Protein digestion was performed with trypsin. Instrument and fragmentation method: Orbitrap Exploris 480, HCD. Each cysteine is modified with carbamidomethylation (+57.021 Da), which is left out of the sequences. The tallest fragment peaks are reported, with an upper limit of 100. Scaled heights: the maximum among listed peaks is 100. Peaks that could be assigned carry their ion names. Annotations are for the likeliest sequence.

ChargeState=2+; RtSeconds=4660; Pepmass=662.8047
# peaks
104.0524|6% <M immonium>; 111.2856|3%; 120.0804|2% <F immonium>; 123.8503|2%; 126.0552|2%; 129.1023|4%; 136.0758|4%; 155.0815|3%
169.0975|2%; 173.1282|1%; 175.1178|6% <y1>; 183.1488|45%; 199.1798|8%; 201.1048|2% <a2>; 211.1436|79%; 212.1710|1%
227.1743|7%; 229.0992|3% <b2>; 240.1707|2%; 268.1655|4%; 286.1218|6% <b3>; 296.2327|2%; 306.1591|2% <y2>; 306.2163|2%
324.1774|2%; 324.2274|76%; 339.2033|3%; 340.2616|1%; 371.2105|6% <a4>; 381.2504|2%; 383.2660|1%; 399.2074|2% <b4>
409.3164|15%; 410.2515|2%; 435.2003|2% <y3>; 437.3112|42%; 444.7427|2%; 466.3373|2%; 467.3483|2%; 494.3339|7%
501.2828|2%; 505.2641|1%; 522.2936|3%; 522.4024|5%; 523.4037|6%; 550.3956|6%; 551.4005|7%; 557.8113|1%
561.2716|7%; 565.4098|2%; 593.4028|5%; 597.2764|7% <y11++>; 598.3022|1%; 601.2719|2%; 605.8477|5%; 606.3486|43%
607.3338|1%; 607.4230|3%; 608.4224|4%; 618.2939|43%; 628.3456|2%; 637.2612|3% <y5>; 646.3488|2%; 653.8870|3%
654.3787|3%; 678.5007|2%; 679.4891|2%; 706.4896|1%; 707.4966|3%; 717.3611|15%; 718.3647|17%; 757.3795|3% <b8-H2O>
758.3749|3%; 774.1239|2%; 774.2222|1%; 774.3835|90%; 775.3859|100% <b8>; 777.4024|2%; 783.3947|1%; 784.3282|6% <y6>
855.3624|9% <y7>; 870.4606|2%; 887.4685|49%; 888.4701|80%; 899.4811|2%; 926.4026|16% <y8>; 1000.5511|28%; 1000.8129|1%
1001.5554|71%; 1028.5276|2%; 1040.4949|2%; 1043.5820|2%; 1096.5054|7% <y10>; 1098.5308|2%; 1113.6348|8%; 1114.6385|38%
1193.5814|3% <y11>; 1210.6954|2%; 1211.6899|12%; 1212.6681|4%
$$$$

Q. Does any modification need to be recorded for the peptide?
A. No, there is none to report.

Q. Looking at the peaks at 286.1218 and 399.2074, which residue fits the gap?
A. With a residue mass of 113.0841, leucine or isoleucine (L/I) matches the gap of 113.0856.

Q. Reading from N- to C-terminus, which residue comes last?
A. The residue is arginine (R).

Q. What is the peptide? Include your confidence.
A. MPGIAAFSDEMR [0.99]
Probable co-eluting peptide: IPILLGVGGNNTR, 2+, precursor 662.39. Ions: 211.1436 b2, 324.2274 b3, 437.3112 b4, 550.3956 b5, 561.2716 y5, 618.2939 y6, 706.4896 b7, 717.3611 y7, 774.3835 y8, 887.4685 y9, 1000.5511 y10, 1113.6348 y11, 1210.6954 y12